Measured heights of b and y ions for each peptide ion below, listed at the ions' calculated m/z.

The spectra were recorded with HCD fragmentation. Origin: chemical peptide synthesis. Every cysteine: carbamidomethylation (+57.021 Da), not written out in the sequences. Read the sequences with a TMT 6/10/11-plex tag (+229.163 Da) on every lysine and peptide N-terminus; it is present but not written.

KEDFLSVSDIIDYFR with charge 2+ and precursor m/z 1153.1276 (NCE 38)
175.119 0.290 y1
322.187 0.050 y2
485.251 1.000 y3
587.428 0.240 b1
600.278 0.090 y4
639.379 0.050 b7(2+)
682.895 0.050 b8(2+)
713.362 0.040 y5
716.471 0.120 b2
740.408 0.630 b9(2+)
796.950 0.130 b10(2+)
826.446 0.560 y6
831.498 0.480 b3
911.006 0.210 b12(2+)
941.473 0.040 y7
978.566 0.100 b4
992.538 0.030 b13(2+)
1028.505 0.050 y8
1091.650 0.120 b5
1127.573 0.040 y9
1178.682 0.080 b6
1214.605 0.100 y10
1277.751 0.040 b7
1327.689 0.040 y11
1474.758 0.210 y12
1479.810 0.200 b9
1589.785 0.050 y13
1592.894 0.050 b10
1821.005 0.050 b12

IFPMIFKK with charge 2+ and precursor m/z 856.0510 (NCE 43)
343.254 1.000 b1
376.276 0.340 y1
490.323 0.450 b2
611.393 0.130 y6(2+)
684.928 0.060 y7(2+)
718.416 0.150 b4
733.534 0.190 y2
831.500 0.110 b5
880.602 0.230 y3
993.686 0.060 y4
1221.779 0.220 y6
1368.848 0.100 y7

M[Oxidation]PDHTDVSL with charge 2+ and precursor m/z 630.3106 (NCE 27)
219.134 0.060 y2
318.202 0.020 y3
363.676 0.060 b4(2+)
377.206 0.030 b1
414.200 0.120 b5(2+)
471.713 1.000 b6(2+)
521.247 0.910 b7(2+)
534.277 0.010 y5
564.763 0.470 b8(2+)
671.336 0.020 y6
726.344 0.070 b4
827.392 0.020 b5
883.416 0.010 y8
942.419 0.020 b6
1041.487 0.020 b7

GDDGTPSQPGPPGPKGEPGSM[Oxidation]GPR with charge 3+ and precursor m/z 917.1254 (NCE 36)
175.119 0.034 y1
272.172 0.045 y2
287.192 0.056 b1
329.193 0.101 y3
402.219 0.270 b2
476.229 0.022 y4
517.246 0.832 b3
574.267 0.124 b4
675.315 0.989 b5
679.358 0.067 y11(2+)
707.869 0.056 y12(2+)
717.335 0.247 y7
756.396 0.056 y13(2+)
804.922 0.360 y14(2+)
833.433 0.079 y15(2+)
859.399 0.292 b7
881.959 0.528 y16(2+)
903.399 0.067 y9
923.989 0.079 b15(2+)
945.988 0.022 y17(2+)
952.499 0.045 b16(2+)
987.458 1.000 b8
1017.021 0.281 b17(2+)
1038.031 0.124 y19(2+)
1094.058 0.022 b19(2+)
1117.065 0.124 y21(2+)
1137.574 0.034 b20(2+)
1141.532 0.472 b10
1174.579 0.045 y22(2+)
1238.585 0.034 b11
1239.602 0.022 b22(2+)
1288.129 0.034 b23(2+)
1357.710 0.056 y11
1392.659 0.034 b13
1414.731 0.034 y12
1511.784 0.101 y13
1608.837 0.034 y14
1665.858 0.022 y15
1762.911 0.045 y16

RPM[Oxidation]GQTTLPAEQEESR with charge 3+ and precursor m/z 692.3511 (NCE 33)
175.119 0.077 y1
262.151 0.385 y2
391.194 0.077 y3
458.747 0.077 b6(2+)
473.217 0.769 y8(2+)
509.271 0.461 b7(2+)
565.813 0.692 b8(2+)
648.295 0.154 y5
649.858 0.077 b10(2+)
714.379 0.077 b11(2+)
777.337 0.154 y6
848.374 0.154 y7
907.451 0.154 b14(2+)
945.427 1.000 y8
1130.619 0.077 b8

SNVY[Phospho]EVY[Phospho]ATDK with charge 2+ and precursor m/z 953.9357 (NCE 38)
317.202 0.220 b1
376.276 1.000 y1
431.245 0.400 b2
491.303 0.180 y2
530.314 0.280 b3
592.350 0.180 y3
663.387 0.200 y4
773.343 0.140 b4
902.386 0.180 b5
906.417 0.120 y5
1001.454 0.110 b6
1005.486 0.060 y6
1244.484 0.030 b7
1377.558 0.020 y8
1531.596 0.040 b10

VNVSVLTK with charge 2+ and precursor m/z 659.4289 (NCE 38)
329.239 0.620 b1
376.276 1.000 y1
443.282 0.710 b2
477.323 0.590 y2
542.350 0.420 b3
590.407 0.600 y3
629.382 0.580 b4
689.476 0.250 y4
728.450 0.510 b5
776.508 0.590 y5
841.534 0.380 b6
875.576 0.150 y6
942.582 0.220 b7
989.619 0.400 y7

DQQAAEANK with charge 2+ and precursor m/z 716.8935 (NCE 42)
345.197 1.000 b1
376.276 0.540 y1
473.256 0.430 b2
490.319 0.340 y2
561.356 0.700 y3
601.314 0.940 b3
672.351 0.720 b4
690.398 0.310 y4
743.389 0.480 b5
761.435 0.350 y5
832.473 0.310 y6
872.431 0.700 b6
943.468 0.270 b7

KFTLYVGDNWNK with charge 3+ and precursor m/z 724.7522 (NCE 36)
294.218 0.060 b1(2+)
338.703 0.020 y3(2+)
367.752 0.110 b2(2+)
376.276 0.340 y1
418.276 0.560 b3(2+)
474.818 0.740 b4(2+)
490.319 0.510 y2
556.349 1.000 b5(2+)
587.428 0.100 b1
605.884 0.340 b6(2+)
634.394 0.140 b7(2+)
676.398 0.250 y3
691.908 0.460 b8(2+)
734.497 0.050 b2
748.929 0.210 b9(2+)
790.441 0.290 y4
835.544 0.110 b3
841.969 0.040 b10(2+)
898.990 0.030 b11(2+)
905.468 0.130 y5
948.628 0.180 b4
962.489 0.530 y6
1061.558 0.220 y7
1111.692 0.200 b5
1210.760 0.070 b6
1224.621 0.130 y8
1267.781 0.030 b7
1337.705 0.030 y9
1382.808 0.080 b8
1438.753 0.020 y10
1496.851 0.050 b9
1585.821 0.020 y11

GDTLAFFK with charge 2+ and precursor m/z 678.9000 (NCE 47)
287.192 0.140 b1
376.276 0.380 y1
402.219 1.000 b2
503.266 0.700 b3
523.344 0.240 y2
616.350 0.550 b4
670.413 0.140 y3
687.387 0.450 b5
741.450 0.090 y4
834.456 0.090 b6
854.534 0.020 y5
955.581 0.020 y6
981.524 0.010 b7

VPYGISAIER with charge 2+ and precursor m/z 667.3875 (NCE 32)
175.119 0.310 y1
304.162 0.020 y2
329.239 0.720 b1
417.246 0.010 y3
488.283 0.020 y4
503.272 0.020 y9(2+)
575.315 0.040 y5
589.355 0.010 b3
646.376 0.070 b4
688.399 0.020 y6
745.420 0.070 y7
759.460 0.030 b5
846.492 0.030 b6
908.484 0.050 y8
917.529 0.080 b7
1005.536 1.000 y9
1030.613 0.030 b8
1159.656 0.050 b9

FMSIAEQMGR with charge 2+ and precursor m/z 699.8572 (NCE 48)
175.119 0.580 y1
232.140 0.160 y2
363.181 0.170 y3
377.239 0.700 b1
491.239 0.260 y4
508.279 0.480 b2
595.311 1.000 b3
620.282 0.060 y5
691.319 0.100 y6
708.395 0.420 b4
779.432 0.310 b5
804.403 0.050 y7
891.435 0.070 y8
908.475 0.090 b6
1022.476 0.060 y9
1036.533 0.020 b7
1224.595 0.020 b9